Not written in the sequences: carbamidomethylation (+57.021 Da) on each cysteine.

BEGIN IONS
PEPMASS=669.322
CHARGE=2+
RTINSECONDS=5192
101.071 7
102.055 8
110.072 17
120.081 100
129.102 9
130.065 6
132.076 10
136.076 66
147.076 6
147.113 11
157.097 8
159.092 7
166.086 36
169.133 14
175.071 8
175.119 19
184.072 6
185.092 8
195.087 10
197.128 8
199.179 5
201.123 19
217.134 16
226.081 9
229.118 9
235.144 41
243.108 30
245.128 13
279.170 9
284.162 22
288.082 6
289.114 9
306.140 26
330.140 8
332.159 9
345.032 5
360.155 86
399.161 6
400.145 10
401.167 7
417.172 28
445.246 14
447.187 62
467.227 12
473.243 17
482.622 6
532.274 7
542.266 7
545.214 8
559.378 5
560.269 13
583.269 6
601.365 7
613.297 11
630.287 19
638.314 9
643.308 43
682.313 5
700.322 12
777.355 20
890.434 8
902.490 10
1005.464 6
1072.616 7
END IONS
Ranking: {"SSNQPVSPFDIF": "confident"}
Chemical formula: C61H88N14O20
Matched intensity: 46%
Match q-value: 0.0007
From protein: CUB domain-containing protein (JEQ12_011725, A0A836CSK9)
Location: 116-127
Measured neutral mass: 1336.629 Da
Termini: one end was not made by the enzyme
Order taken from the database: P5-V6, P8-D10
Interpreted peaks: y1 +F 166.086, y2 +I 279.170, y5 +PFD 638.314, b2 +SS 175.071, b3 +N 289.114, b4 +Q 417.172, b6 +PV 613.297, b7 +S 700.322, b4-H2O 399.161, b4-NH3 400.145, b7-H2O 682.313, a2 147.076, internal PVS 284.162, internal SNQ 330.140, internal SPF 332.159, internal PFD 360.155, internal SPFD 447.187, internal PVSPFD 643.308, immonium Q 101.071, immonium F 120.081

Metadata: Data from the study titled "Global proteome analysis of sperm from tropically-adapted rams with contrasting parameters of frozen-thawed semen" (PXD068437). This sample is of Ovis aries origin. Experimental condition: strain: hair sheep. Cleavage enzyme: trypsin. The mass spectrometer was Q Exactive Plus.